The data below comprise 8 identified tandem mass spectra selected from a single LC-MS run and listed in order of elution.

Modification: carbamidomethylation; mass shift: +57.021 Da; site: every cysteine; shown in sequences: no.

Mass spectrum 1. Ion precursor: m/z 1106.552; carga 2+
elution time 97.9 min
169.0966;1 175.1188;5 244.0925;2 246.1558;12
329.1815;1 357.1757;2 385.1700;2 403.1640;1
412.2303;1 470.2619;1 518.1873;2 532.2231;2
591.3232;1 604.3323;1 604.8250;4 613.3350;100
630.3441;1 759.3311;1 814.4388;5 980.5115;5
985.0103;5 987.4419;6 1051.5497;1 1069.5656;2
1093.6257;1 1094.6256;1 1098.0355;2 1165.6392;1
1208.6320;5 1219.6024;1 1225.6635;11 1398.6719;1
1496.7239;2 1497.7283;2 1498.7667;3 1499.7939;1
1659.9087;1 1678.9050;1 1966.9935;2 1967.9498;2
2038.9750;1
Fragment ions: 175.12 is y1, 246.16 is y2, 814.44 is y8, 1225.66 is y12, 613.34 is y12^2+, 985.01 is y18^2+, 244.09 is b3, 357.18 is b4, 470.26 is b5, 759.33 is b7, 987.44 is b9, 1398.67 is b13, 1208.63 is y12-NH3, 604.33 is y12-H2O^2+, 604.83 is y12-NH3^2+, 329.18 is a4, 1098.04 is prec-NH3^2+, 169.10 is int PA, 403.16 is int LCE, 412.23 is int PGTR, 518.19 is int CELD
Putative peptide: AGDLLCELDPGTRPASLAEAR, probability 90%
Modified residues: only the fixed ones
Chemical formula: C92H154N28O33S
Explained intensity: 83%
Protein: Efflux transporter, RND family, MFP subunit (SPO2331, Q5LR01)
Precursor neutral mass: 2211.089 Da
Order not fixed by the main ion series: A1-D3, C6-E7, L8-D9, P10-R13, P14-E19

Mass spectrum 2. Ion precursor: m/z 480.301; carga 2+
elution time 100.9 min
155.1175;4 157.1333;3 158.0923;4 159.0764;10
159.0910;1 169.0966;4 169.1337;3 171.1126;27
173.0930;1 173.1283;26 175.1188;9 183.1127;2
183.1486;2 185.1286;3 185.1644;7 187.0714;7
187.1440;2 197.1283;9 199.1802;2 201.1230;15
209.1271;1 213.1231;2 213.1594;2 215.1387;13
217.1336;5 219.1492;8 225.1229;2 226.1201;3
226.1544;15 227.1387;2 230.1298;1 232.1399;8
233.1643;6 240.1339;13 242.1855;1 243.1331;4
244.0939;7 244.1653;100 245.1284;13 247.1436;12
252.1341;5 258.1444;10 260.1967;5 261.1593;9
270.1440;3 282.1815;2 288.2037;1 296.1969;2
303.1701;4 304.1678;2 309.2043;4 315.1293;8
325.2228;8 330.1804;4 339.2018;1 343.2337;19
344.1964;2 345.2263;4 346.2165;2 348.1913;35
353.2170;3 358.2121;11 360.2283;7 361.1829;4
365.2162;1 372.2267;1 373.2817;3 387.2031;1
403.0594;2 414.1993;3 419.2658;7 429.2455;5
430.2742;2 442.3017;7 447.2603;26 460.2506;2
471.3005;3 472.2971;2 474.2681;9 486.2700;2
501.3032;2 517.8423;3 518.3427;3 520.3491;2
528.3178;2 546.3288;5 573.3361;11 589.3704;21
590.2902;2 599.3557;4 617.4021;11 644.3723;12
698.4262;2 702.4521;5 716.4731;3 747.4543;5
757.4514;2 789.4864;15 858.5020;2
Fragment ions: 244.17 is y2, 343.23 is y3, 442.30 is y4, 589.37 is y5, 702.45 is y6, 789.49 is y7, 171.11 is b2, 258.14 is b3, 226.15 is y2-H2O, 227.14 is y2-NH3, 325.22 is y3-H2O, 240.13 is b3-H2O, 353.22 is b4-H2O, 599.36 is b6-H2O, 698.43 is b7-H2O, 296.20 is int VVP, 330.18 is int SLF-H2O, 348.19 is int SLF, 360.23 is int LFV, 447.26 is int SLFV
Putative peptide: GLSLFVVPK, probability 98%
Modified residues: none
Chemical formula: C47H78N10O11
Explained intensity: 46%
Precursor neutral mass: 958.587 Da
Order not fixed by the main ion series: G1-L2, P8-K9

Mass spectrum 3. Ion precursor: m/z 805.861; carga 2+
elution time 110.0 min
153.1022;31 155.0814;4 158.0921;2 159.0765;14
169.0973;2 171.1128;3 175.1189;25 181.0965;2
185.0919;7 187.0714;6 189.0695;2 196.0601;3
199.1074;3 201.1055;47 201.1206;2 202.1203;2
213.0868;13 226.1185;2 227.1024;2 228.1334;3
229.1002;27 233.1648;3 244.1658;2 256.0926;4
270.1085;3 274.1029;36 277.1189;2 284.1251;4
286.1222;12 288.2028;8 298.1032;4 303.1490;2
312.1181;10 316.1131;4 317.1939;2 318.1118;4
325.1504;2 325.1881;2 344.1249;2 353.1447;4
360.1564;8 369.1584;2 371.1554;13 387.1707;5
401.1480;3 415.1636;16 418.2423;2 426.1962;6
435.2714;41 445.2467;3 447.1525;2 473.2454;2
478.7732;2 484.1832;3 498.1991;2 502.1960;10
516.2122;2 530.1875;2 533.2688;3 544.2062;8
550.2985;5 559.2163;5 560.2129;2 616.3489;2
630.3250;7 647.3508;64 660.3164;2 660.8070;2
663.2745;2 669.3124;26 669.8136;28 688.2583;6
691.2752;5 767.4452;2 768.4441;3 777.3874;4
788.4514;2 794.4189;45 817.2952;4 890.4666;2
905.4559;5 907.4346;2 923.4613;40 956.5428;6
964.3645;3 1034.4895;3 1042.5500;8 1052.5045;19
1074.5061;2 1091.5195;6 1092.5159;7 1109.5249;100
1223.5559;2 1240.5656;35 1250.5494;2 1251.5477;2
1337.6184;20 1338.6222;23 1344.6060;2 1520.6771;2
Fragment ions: 175.12 is y1, 288.20 is y2, 435.27 is y3, 550.30 is y4, 647.35 is y5, 794.42 is y6, 923.46 is y7, 1052.50 is y8, 1109.52 is y9, 1240.57 is y10, 1337.62 is y11, 669.31 is y11^2+, 159.08 is b2, 274.10 is b3, 371.16 is b4, 502.20 is b5, 559.22 is b6, 688.26 is b7, 817.30 is b8, 964.36 is b9, 158.09 is y1-NH3, 418.24 is y3-NH3, 533.27 is y4-NH3, 630.33 is y5-NH3, 777.39 is y6-NH3, 905.46 is y7-H2O, 1034.49 is y8-H2O, 1091.52 is y9-H2O, 256.09 is b3-H2O, 353.14 is b4-H2O, 484.18 is b5-H2O, 185.09 is int DP-CO, 187.07 is int GE, 189.07 is int MG, 201.11 is int PM-CO, 213.09 is int DP, 229.10 is int PM, 270.11 is int GDP, 277.12 is int EF, 286.12 is int PMG, 298.10 is int GEE-H2O, 316.11 is int GEE, 318.11 is int MGE, 344.12 is int DPM, 360.16 is int FPD, 401.15 is int GDPM, 415.16 is int PMGE, 447.15 is int MGEE, 544.21 is int PMGEE, 691.28 is int PMGEEF, 669.81 is y11^2+ 13C, 1092.52 is y9-H2O 13C, 1338.62 is y11 13C
Putative peptide: TGDPMGEEFPDFIR, probability 99%
Modified residues: none
Chemical formula: C71H103N17O24S
Explained intensity: 83%
Protein: Periplasmic glucan biosynthesis protein MdoG (mdoG, Q5LPF9)
Precursor neutral mass: 1609.707 Da
Order not fixed by the main ion series: T1-G2

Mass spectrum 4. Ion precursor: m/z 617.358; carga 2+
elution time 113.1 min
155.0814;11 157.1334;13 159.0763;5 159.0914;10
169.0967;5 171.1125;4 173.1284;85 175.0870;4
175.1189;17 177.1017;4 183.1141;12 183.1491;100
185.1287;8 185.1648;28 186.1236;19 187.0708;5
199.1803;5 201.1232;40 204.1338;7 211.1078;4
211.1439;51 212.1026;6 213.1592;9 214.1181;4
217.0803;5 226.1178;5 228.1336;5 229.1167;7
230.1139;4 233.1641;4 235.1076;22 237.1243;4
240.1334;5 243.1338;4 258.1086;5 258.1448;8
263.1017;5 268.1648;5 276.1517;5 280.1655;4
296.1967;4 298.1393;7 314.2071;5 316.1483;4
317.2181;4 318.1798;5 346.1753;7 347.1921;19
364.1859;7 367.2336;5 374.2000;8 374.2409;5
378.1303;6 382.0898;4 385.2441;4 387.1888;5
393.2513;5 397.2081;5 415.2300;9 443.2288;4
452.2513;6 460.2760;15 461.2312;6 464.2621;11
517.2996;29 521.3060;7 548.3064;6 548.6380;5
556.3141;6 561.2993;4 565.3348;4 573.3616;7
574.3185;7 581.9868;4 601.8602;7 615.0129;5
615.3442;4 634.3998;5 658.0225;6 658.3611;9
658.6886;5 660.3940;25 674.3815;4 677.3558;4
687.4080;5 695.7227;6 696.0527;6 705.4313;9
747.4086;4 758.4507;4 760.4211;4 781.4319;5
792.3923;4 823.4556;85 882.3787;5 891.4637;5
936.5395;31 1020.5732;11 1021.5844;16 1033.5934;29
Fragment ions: 276.15 is y2, 347.19 is y3, 460.28 is y4, 573.36 is y5, 660.39 is y6, 823.46 is y7, 936.54 is y8, 1033.59 is y9, 517.30 is y9^2+, 201.12 is b2, 574.32 is b5, 258.14 is y2-H2O, 183.11 is b2-H2O, 280.17 is b3-H2O, 393.25 is b4-H2O, 556.31 is b5-H2O, 173.13 is a2, 296.20 is int SLL-H2O, 314.21 is int SLL, 346.18 is int LYS-H2O, 364.19 is int LYS, 385.24 is int SLLA, 687.41 is int PLYSLL
Putative peptide: SIPLYSLLAEK, probability 99%
Modified residues: none
Chemical formula: C58H96N12O17
Explained intensity: 41%
Protein: Type II/IV secretion system protein, TadC subfamily (SPO3091, Q5LNW2)
Precursor neutral mass: 1232.701 Da
Order not fixed by the main ion series: S1-I2, E10-K11
Further peaks fit a co-eluting peptide: LVDTVALFGLGK [z=2] - 204.13 is y2, 213.16 is b2, 317.22 is y3, 374.24 is y4, 521.31 is y5, 705.43 is y7, 1020.57 is y10

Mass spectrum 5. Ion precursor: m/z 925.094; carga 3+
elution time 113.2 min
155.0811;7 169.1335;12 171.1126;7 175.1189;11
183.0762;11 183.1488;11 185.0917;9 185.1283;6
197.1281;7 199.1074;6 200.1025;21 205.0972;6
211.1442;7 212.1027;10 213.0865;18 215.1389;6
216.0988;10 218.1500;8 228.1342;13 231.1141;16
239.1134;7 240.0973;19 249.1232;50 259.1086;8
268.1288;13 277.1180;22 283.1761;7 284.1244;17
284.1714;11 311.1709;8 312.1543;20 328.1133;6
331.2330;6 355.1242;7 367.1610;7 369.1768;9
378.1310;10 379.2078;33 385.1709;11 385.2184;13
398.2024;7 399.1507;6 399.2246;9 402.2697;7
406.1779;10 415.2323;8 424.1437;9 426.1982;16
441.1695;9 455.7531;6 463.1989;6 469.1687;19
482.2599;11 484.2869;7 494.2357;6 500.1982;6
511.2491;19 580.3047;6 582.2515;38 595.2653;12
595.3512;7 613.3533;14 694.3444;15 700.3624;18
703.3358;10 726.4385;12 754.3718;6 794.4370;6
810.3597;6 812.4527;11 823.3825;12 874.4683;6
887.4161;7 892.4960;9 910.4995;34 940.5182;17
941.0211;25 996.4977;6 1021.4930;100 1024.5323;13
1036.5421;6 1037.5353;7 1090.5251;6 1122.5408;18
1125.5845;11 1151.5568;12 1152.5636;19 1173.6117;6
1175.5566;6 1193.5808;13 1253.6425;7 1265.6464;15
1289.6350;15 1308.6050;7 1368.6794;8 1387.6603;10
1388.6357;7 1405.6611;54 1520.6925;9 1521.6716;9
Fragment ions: 284.17 is y2, 385.22 is y3, 484.29 is y4, 700.36 is y6, 910.50 is y8, 455.75 is y8^2+, 1024.53 is y9, 1125.58 is y10, 1253.64 is y11, 1368.68 is y12, 1175.56 is y21^2+, 277.12 is b2, 892.50 is y8-H2O, 823.38 is y14-NH3^2+, 887.42 is y15-NH3^2+, 259.11 is b2-H2O, 406.18 is b3-H2O, 463.20 is b4-H2O, 249.12 is a2
Putative peptide: EFFGSSQLSQFM[+15.9949]DQTNPLSEVTHK, probability 90%
Modified residues: oxidation on M12
Chemical formula: C121H181N31O42S
Explained intensity: 20%
Protein: DNA-directed RNA polymerase subunit beta (rpoB, Q5LMQ5)
Precursor neutral mass: 2772.260 Da
Order not fixed by the main ion series: E1-F2, G4-M12, P17-L18, S19-E20, H23-K24

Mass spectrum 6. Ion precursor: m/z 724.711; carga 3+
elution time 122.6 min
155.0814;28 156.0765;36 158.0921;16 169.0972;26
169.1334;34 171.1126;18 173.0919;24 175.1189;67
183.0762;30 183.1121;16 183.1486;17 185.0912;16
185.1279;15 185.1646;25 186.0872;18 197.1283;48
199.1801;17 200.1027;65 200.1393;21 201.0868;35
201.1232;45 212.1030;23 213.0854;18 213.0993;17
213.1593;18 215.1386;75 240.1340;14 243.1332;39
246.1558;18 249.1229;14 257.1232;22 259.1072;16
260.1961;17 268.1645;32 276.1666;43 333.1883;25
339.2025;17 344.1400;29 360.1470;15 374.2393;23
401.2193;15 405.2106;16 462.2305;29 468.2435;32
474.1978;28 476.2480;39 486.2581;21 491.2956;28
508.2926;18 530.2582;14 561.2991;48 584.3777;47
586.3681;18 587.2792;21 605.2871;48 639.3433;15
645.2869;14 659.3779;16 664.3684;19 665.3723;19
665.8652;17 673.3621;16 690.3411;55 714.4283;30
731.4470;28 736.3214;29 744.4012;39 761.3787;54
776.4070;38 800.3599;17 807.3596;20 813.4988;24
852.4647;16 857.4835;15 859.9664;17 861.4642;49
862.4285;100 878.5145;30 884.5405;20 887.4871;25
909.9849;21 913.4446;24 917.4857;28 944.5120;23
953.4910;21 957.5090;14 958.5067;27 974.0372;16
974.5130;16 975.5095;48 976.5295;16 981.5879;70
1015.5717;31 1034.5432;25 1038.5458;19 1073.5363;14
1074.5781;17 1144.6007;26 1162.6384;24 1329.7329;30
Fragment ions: 260.20 is y2, 374.24 is y4, 584.38 is y6, 731.45 is y7, 878.51 is y8, 1015.57 is y9, 508.29 is y9^2+, 1329.73 is y12, 665.37 is y12^2+, 852.46 is y15^2+, 909.98 is y16^2+, 958.51 is y17^2+, 639.34 is y17^3+, 257.12 is b3, 714.43 is y7-NH3
Putative peptide: AANPDFNITNVHFFPLGGIK, probability 90%
Modified residues: none
Chemical formula: C102H150N26O27
Explained intensity: 14%
Protein: MetFprotein-like protein (SPO1862, Q5LSA6)
Precursor neutral mass: 2171.111 Da
Order not fixed by the main ion series: A1-N3, F6-I8, T9-V11, P15-L16, I19-K20

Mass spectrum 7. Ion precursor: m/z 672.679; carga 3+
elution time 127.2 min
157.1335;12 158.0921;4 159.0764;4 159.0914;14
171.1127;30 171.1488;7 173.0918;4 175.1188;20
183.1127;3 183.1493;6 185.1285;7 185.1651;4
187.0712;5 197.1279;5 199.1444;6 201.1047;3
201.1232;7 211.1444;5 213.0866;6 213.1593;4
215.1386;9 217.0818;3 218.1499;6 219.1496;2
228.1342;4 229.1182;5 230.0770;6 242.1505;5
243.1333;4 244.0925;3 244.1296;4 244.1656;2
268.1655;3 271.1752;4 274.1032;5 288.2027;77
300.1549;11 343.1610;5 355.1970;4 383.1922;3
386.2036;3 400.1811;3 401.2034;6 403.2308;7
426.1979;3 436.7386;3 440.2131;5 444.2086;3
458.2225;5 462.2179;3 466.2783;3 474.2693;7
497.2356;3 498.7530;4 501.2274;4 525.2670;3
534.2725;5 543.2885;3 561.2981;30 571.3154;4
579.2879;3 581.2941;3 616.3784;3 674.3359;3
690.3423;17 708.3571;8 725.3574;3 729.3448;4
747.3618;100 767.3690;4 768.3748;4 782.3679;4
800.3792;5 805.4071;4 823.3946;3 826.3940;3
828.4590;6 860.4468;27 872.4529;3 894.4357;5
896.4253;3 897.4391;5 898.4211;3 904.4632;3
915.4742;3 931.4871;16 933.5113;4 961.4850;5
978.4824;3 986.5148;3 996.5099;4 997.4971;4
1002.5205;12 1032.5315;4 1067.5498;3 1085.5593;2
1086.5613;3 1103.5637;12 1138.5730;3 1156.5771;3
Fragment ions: 175.12 is y1, 288.20 is y2, 403.23 is y3, 474.27 is y4, 561.30 is y5, 690.34 is y6, 747.36 is y7, 860.45 is y8, 931.49 is y9, 1002.52 is y10, 1103.56 is y11, 171.11 is b2, 300.15 is b3, 401.20 is b4, 458.22 is b5, 800.38 is b8, 1156.58 is b12, 158.09 is y1-NH3, 271.18 is y2-NH3, 386.20 is y3-NH3, 543.29 is y5-H2O, 729.34 is y7-H2O, 383.19 is b4-H2O, 440.21 is b5-H2O, 782.37 is b8-H2O, 1138.57 is b12-H2O, 157.13 is int AL-CO, 159.08 is int TG, 173.09 is int TA, 185.13 is int AL, 187.07 is int GE, 197.13 is int LT-H2O, 201.12 is int DL-CO, 215.14 is int LT, 217.08 is int ES, 228.13 is int IN, 229.12 is int DL, 230.08 is int ND, 242.15 is int ALG, 243.13 is int LE, 244.13 is int TAA, 274.10 is int GES, 343.16 is int IND, 400.18 is int GIND, 444.21 is int NDLT
Putative peptide: GLETGINDLTAALGESADLR, probability 99%
Modified residues: none
Chemical formula: C84H142N24O33
Explained intensity: 71%
Protein: ATP synthase subunit delta (atpH, Q5LNN8)
Precursor neutral mass: 2015.015 Da
Order not fixed by the main ion series: G1-L2, I6-D8

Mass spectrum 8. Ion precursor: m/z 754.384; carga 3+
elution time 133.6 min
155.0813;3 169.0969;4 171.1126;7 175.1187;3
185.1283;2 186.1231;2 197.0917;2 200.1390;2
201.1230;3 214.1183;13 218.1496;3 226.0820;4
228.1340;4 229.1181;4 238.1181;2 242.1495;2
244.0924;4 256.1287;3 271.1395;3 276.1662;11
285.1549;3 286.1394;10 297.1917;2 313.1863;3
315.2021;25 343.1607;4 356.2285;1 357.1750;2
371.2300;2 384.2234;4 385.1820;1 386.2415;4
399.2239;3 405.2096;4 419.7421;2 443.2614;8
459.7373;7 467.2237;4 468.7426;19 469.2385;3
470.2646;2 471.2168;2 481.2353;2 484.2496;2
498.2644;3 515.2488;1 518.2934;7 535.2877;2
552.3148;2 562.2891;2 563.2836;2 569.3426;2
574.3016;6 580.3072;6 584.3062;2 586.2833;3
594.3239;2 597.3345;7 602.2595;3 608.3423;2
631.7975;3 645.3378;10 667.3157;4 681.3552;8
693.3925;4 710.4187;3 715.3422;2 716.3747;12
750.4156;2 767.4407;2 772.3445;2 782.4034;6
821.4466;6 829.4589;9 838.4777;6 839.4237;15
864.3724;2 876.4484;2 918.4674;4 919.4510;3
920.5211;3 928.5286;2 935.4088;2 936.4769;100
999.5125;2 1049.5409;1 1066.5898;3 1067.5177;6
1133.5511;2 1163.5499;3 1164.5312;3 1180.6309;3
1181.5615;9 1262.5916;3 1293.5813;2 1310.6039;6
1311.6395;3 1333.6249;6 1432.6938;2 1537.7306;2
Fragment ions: 218.15 is y2, 315.20 is y3, 386.24 is y4, 443.26 is y5, 574.30 is y6, 645.34 is y7, 716.37 is y8, 829.46 is y9, 928.53 is y10, 171.11 is b2, 286.14 is b3, 399.22 is b4, 562.29 is b5, 876.45 is b8, 1133.55 is b11, 1262.59 is b12, 631.80 is b12^2+, 1333.62 is b13, 667.32 is b13^2+, 1432.69 is b14, 200.14 is y2-H2O, 201.12 is y2-NH3, 297.19 is y3-H2O, 371.23 is a4
Putative peptide: AVDLYDAKADAEAVLAAMGAPAK, probability 99%
Modified residues: none
Chemical formula: C99H161N25O33S
Explained intensity: 25%
Protein: Phenylalanine--tRNA ligase beta subunit (pheT, Q5LMS3)
Precursor neutral mass: 2260.130 Da
Order not fixed by the main ion series: A1-V2, D6-K8, A9-A11, A22-K23
Further peaks fit a co-eluting peptide: VNVGNIIGAIENMPGTYLETR [z=3] - 175.12 is y1, 214.12 is b2, 276.17 is y2, 313.19 is b3, 405.21 is y3, 484.25 is b5, 518.29 is y4, 597.33 is b6, 681.36 is y5, 710.42 is b7, 767.44 is b8, 782.40 is y6, 838.48 is b9, 839.42 is y7, 936.48 is y8, 1067.52 is y9, 1181.56 is y10, 1310.60 is y11

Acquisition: The study covers Alteromonas macleodii and Ruegeria pomeroyi DSS-3. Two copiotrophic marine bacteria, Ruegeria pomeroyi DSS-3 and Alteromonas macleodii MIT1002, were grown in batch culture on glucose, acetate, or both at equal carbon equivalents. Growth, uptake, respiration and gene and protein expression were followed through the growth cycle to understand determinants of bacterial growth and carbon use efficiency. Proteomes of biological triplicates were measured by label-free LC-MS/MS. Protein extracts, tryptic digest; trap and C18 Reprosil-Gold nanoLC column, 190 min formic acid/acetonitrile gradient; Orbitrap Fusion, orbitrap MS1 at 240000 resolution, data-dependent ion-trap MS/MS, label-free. Sample conditions: strain: DSS-3; material: cells; medium: glucose + acetate. Proteins were subjected to digestion with trypsin. Instrument: Orbitrap Fusion.